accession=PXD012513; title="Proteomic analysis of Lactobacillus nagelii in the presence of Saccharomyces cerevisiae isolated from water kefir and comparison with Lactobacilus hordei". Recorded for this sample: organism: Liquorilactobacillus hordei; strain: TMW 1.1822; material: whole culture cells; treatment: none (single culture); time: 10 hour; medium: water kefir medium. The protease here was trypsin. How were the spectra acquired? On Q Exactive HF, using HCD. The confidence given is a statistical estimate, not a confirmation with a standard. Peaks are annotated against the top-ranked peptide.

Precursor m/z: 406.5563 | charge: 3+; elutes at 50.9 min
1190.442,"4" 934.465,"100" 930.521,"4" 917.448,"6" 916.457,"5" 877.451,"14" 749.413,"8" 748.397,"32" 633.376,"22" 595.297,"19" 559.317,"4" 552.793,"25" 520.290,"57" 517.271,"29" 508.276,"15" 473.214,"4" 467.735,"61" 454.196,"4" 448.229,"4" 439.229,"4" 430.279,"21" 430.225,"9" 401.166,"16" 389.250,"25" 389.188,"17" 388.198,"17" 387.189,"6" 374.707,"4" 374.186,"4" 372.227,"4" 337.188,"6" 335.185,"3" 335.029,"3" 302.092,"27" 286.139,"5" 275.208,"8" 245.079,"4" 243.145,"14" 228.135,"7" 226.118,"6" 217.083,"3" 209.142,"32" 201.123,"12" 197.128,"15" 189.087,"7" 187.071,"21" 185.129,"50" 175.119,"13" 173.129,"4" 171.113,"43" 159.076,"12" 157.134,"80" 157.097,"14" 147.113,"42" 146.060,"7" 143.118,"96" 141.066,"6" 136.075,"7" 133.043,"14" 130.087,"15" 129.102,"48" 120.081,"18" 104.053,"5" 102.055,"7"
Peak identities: 102.06 immonium E, 104.05 immonium M, 129.10 y1-H2O, 130.09 y1-NH3, 143.12 internal AV-CO, 147.11 y1, 157.10 internal VG, 157.13 a2, 159.08 internal GE-CO, 171.11 internal AV, 185.13 b2, 187.07 internal GE, 217.08 internal ED-CO, 228.14 internal AVG, 243.15 internal NK, 245.08 internal ED, 275.21 y2, 286.14 internal VGE, 372.23 y3-NH3, 374.19 internal MNK, 374.71 y6++, 389.25 y3, 401.17 internal VGED, 430.23 y7-H2O++, 439.23 y7++, 467.74 y8++, 517.27 y9++, 520.29 y4, 552.79 y10++, 633.38 y5, 748.40 y6, 877.45 y7, 916.46 y8-H2O, 917.45 y8-NH3, 934.47 y8
Proposed peptides:
  IAVGEDIMNKK | confident
Molecular formula: C52H92N14O17S; Calculated monoisotopic mass: 1216.6486 Da; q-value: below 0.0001; Source protein: Metal ABC transporter substrate-binding protein (BSQ49_11100, A0A3Q8CEK1); Protein positions: 104-114; Residues the ladder does not order: none